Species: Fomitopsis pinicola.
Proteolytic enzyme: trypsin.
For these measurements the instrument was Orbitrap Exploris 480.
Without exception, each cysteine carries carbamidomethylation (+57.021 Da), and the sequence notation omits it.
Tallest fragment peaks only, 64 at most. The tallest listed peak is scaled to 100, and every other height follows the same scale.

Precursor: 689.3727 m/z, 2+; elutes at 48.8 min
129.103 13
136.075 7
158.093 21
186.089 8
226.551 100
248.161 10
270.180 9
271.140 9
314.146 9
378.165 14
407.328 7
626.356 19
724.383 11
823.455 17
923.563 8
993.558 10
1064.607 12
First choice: NAQAAVVVYDVTK
Confidence: confident
Chemical formula: C61H100N16O20
Annotation:
248.161  y_2+
724.383  y_6+
823.455  y_7+
993.558  y_9+
1064.607  y_10+
186.089  b_2+
314.146  b_3+
129.103  y_1-H2O+
158.093  a_2+
270.180  int AVV
271.140  int AQA
378.165  int VYD
136.075  immonium Y